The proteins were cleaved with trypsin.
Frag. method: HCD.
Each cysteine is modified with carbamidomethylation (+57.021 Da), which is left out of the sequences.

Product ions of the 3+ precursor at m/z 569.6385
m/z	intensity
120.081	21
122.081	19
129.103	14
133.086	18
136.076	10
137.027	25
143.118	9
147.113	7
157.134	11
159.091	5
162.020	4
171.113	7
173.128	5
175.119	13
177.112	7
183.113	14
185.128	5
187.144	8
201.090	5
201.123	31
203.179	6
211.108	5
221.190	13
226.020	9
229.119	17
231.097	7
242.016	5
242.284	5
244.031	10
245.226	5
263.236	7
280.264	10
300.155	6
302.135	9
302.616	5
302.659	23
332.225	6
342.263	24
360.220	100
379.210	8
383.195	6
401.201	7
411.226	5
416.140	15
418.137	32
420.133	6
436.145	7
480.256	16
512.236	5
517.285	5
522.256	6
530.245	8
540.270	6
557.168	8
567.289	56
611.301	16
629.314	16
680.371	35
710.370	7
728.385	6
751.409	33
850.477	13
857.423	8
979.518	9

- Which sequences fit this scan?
  EVVTEAVEVAISTGFR
Conf.: 0.99

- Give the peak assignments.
  - 120.08: imm. F
- 175.12: y1
- 201.12: a2
- 211.11: b2-H2O
- 229.12: b2
- 300.16: EAV internal
- 302.14: TEA internal
- 379.21: y3
- 401.20: VTEA internal
- 411.23: b4-H2O
- 480.26: y4
- 540.27: b5-H2O
- 567.29: y5
- 611.30: b6-H2O
- 629.31: b6
- 680.37: y6
- 710.37: b7-H2O
- 728.39: b7
- 751.41: y7
- 850.48: y8
- 857.42: b8
- 979.52: y9

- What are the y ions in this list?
  y1, y3, y4, y5, y6, y7, y8 and y9.